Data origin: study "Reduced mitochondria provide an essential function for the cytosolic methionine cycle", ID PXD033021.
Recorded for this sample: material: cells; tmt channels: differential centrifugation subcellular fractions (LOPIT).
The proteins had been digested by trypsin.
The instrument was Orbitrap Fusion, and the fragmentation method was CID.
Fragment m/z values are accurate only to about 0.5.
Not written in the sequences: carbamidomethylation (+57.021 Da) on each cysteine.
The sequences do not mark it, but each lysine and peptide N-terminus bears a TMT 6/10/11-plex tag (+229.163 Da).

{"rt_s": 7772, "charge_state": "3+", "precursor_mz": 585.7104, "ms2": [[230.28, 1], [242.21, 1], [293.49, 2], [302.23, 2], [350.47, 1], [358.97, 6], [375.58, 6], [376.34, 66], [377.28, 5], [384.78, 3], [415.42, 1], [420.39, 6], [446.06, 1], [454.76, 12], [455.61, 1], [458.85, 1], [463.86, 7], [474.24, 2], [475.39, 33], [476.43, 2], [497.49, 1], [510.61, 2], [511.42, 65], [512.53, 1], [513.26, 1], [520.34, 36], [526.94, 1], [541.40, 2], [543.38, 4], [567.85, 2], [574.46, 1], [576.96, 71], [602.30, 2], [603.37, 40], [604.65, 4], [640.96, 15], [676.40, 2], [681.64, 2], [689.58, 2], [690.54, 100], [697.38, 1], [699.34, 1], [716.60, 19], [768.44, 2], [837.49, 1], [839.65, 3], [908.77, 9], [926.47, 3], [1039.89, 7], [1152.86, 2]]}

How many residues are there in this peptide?
Length: 13 residues.

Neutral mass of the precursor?
1754.109 Da [(m/z − 1.00728) × 3].

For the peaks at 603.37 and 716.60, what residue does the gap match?
The step is 113.23; leucine or isoleucine (L/I) has residue mass 113.08 and matches it.

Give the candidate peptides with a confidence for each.
VTLPGAASLIQVK [very high, 99%]

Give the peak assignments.
302.23 [y3²⁺] | 358.97 [y4²⁺] | 376.34 [y1] | 377.28 [y1 13C] | 384.78 [b6²⁺] | 420.39 [b7²⁺] | 454.76 [b8-H2O²⁺] | 463.86 [b8²⁺] | 475.39 [y2] | 476.43 [y2 13C] | 511.42 [b9-H2O²⁺] | 520.34 [b9²⁺] | 543.38 [b3] | 567.85 [b10-H2O²⁺] | 576.96 [b10²⁺] | 603.37 [y3] | 640.96 [b11²⁺] | 690.54 [b12²⁺] | 716.60 [y4] | 768.44 [b6] | 839.65 [b7] | 908.77 [b8-H2O] | 926.47 [b8] | 1039.89 [b9] | 1152.86 [b10]